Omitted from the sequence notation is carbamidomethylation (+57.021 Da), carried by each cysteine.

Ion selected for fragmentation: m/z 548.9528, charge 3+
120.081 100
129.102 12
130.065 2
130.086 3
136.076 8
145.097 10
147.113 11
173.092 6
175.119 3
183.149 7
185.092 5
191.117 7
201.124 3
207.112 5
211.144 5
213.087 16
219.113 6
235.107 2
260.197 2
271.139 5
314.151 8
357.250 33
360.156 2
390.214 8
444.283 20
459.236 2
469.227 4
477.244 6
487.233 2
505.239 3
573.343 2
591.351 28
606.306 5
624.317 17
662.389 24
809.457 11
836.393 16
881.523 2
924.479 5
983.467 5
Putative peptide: FK[+114.0429]SFPDFAFSPLK
Confidence in the match: secure
Chemical formula: C81H113N17O20 | Theoretical neutral mass: 1643.8348 Da | Mass error: +1.1 ppm | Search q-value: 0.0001 | Neutral mass: 1643.837 Da
Ions assigned: 147.113 (y1); 260.197 (y2); 357.250 (y3); 444.283 (y4); 591.351 (y5); 662.389 (y6); 809.457 (y7); 924.479 (y8); 390.214 (b2); 477.244 (b3); 624.317 (b4); 836.393 (b6); 983.467 (b7); 129.102 (y1-18); 130.086 (y1-17); 573.343 (y5-18); 459.236 (b3-18); 606.306 (b4-18); 183.149 (PL-28 internal); 185.092 (SP internal); 191.117 (FA-28 internal); 207.112 (SF-28 internal); 211.144 (PL internal); 213.087 (PD internal); 219.113 (FA internal); 235.107 (SF internal); 360.156 (FPD internal); 120.081 (F immonium)

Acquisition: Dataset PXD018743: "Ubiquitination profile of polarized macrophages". Taxonomy: Mus musculus. Recorded for this sample: material: macrophages; treatment: vehicle (PBS); extract: K-ε-GG ubiquitin remnant peptide enrichment. Protein cleavage by trypsin. Instrument used: Q Exactive. Fragmentation used: HCD.